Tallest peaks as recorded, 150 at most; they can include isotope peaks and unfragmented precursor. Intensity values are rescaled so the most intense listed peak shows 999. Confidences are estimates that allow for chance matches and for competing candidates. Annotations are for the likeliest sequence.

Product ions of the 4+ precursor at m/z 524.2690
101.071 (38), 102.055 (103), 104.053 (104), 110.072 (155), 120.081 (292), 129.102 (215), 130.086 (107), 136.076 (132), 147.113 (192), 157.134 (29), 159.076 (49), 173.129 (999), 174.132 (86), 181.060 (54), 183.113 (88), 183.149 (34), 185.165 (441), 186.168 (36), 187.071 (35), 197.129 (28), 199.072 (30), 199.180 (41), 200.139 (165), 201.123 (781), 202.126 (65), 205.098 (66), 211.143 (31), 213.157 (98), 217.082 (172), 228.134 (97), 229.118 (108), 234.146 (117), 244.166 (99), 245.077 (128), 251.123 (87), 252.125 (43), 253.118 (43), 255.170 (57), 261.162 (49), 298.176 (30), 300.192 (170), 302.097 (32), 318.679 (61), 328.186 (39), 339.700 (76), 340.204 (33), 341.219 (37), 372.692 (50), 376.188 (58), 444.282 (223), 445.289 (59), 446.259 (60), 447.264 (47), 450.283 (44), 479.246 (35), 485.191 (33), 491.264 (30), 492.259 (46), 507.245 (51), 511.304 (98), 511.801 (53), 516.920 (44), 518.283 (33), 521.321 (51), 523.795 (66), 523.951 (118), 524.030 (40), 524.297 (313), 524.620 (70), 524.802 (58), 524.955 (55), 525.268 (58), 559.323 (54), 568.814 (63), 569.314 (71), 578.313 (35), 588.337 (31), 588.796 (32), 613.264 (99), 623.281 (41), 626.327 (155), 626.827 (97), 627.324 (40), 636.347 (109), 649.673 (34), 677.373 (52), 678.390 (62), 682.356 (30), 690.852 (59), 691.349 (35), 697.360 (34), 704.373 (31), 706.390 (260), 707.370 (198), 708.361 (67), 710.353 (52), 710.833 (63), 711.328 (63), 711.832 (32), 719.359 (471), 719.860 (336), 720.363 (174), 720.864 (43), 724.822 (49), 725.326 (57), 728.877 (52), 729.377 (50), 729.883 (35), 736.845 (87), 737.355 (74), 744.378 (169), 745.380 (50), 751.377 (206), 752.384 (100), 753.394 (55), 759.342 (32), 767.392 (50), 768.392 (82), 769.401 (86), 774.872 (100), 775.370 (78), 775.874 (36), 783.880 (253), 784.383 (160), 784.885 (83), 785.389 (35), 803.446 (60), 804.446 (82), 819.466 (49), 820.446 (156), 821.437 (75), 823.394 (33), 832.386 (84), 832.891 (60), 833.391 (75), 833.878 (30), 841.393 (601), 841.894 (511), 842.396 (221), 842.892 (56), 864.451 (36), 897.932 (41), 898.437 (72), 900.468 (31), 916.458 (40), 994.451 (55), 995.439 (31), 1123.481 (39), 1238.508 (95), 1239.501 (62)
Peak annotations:
- 147.11: y1
- 234.15: y2
- 444.28: y4
- 511.30: y10 2+
- 568.81: y11 2+
- 626.33: y12 2+
- 690.85: y13 2+
- 719.36: y14 2+
- 783.88: y15 2+
- 841.39: y16 2+
- 897.93: y17 2+
- 201.12: b2
- 300.19: b3
- 129.10: y1-H2O
- 130.09: y1-NH3
- 677.37: y7-H2O
- 710.35: y14-H2O 2+
- 774.87: y15-H2O 2+
- 832.39: y16-H2O 2+
- 183.11: b2-H2O
- 173.13: a2
- 159.08: int EG-CO
- 183.15: int PL-CO
- 187.07: int EG
- 211.14: int PL
- 217.08: int DE-CO
- 229.12: int ID
- 245.08: int DE
- 298.18: int PLS
- 302.10: int DEG
- 328.19: int VID
- 102.06: immonium E
- 110.07: immonium H
- 174.13: a2 M+1
- 202.13: b2 M+1
- 445.29: y4 M+1
- 511.80: y10 2+ M+1
- 569.31: y11 2+ M+1
- 626.83: y12 2+ M+1
- 627.32: y12 2+ M+2
- 691.35: y13 2+ M+1
- 719.86: y14 2+ M+1
- 720.36: y14 2+ M+2
- 720.86: y14 2+ M+3
- 775.37: y15-H2O 2+ M+1
- 775.87: y15-H2O 2+ M+2
- 784.38: y15 2+ M+1
- 784.89: y15 2+ M+2
- 785.39: y15 2+ M+3
- 832.89: y16-H2O 2+ M+1
- 833.39: y16-H2O 2+ M+2
- 841.89: y16 2+ M+1
- 842.40: y16 2+ M+2
- 842.89: y16 2+ M+3
- 898.44: y17 2+ M+1
Hits:
1) SLVIDEGEDDLGRGGHPLSK | secure
Elemental formula: C88H144N26O33
Precursor error: +3.8 ppm
Intensity explained: 54%
Bonds covered: 12 of 19
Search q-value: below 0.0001
Source protein: Copper chaperone for superoxide dismutase (Ccs, Q9WU84)
Position in protein: 197-216
Neutral mass: 2093.047 Da
Order taken from the database: S1-L2, L11-H16, P17-L18
Likely interfering peptide: ITRTSFLDDAFRK [z=3] - y3 450.28, y4 521.32, b5 559.32, y5 636.35, b6 706.39, y6 751.38

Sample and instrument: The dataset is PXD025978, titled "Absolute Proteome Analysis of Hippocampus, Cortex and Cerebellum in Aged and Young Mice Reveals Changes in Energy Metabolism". The analysed material came from Mus musculus. Experimental condition: strain: C57BL/10J; extract: SDS lysate, MED FASP LysC and trypsin digest. Protease: trypsin. Note that the data were acquired on Q Exactive HF with HCD fragmentation.